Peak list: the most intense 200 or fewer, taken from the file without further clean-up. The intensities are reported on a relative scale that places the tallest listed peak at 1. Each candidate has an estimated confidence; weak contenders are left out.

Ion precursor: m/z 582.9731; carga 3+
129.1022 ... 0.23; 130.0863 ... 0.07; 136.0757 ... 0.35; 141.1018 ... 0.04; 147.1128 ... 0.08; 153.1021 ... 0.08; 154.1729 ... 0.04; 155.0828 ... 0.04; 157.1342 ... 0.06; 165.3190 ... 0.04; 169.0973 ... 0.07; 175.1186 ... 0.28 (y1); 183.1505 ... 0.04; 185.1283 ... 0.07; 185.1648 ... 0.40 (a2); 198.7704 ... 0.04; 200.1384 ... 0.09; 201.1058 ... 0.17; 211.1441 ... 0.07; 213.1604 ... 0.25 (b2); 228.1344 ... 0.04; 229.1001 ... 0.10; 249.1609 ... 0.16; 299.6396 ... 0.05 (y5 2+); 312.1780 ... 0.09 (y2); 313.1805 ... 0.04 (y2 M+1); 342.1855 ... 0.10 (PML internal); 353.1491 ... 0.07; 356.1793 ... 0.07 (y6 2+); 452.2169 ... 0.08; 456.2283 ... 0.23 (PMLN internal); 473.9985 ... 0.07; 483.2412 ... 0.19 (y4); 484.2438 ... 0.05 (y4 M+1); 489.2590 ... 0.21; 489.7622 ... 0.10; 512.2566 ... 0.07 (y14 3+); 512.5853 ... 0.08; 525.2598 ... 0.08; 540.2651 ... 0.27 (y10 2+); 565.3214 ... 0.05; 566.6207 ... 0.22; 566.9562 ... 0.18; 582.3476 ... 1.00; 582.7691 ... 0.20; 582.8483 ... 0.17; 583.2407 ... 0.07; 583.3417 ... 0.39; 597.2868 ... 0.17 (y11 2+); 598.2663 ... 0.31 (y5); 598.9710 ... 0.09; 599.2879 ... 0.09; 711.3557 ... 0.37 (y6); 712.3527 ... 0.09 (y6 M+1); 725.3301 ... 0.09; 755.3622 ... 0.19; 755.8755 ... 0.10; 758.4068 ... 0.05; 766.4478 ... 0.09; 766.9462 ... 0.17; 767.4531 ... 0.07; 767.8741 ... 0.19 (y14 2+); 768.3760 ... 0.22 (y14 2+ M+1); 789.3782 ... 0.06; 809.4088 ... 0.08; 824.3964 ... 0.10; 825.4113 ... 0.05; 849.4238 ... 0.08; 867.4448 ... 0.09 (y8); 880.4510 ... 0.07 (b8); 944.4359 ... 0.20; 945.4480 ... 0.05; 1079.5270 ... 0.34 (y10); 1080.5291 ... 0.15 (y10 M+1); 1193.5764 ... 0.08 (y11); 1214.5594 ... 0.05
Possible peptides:
1. IVPMLNPDGVIN[Deamidated]GNHR	0.98
Share of listed intensity explained: 39%
Protein: Cytosolic carboxypeptidase 1 (AGTPBP1, Q9UPW5)
Protein positions: 955-970
Organism: Homo sapiens
Observed mass: 1745.897 Da
Order not shown by the fragments: I1-V2, P3-L5, P7-D8, G9-V10, G13-N14

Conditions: organism=Homo sapiens. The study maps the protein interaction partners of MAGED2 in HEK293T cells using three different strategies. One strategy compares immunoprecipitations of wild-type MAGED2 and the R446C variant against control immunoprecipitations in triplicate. Sample conditions: strain: HEK293T; material: cells. Digestion: trypsin. The fragmentation method was HCD.